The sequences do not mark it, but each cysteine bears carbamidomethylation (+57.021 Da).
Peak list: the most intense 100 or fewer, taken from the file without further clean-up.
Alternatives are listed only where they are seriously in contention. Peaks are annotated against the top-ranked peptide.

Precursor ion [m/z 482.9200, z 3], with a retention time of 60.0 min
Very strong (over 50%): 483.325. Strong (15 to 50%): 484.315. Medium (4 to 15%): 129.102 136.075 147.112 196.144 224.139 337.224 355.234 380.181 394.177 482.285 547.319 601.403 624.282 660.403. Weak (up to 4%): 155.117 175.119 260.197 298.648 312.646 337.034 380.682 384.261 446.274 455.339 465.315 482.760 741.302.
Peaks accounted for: immonium Y = 136.075; y1 = 175.119; b6++ = 312.646; b7++ = 394.177; y4 = 446.274; y5 = 547.319; b6 = 624.282; y6 = 660.403
Putative peptide: GTGRDHYLTAVTR
Conf.: 90%
PTMs: none | Elemental formula: C61H99N21O20 | Precursor error: +0.4 ppm | Matched intensity: 20% | Bonds covered: 5 of 12 | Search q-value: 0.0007 | Neutral mass: 1445.738 Da

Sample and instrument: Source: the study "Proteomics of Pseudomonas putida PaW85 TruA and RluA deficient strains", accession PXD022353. Taxon: Pseudomonas putida KT2440. Experimental condition: strain: PaW85 (KT2440 isogenic); material: whole cells; genotype: truA deletion; medium: M9 glucose + casamino acids; time: mid-log phase. The digestion used trypsin. Data acquired on LTQ Orbitrap XL.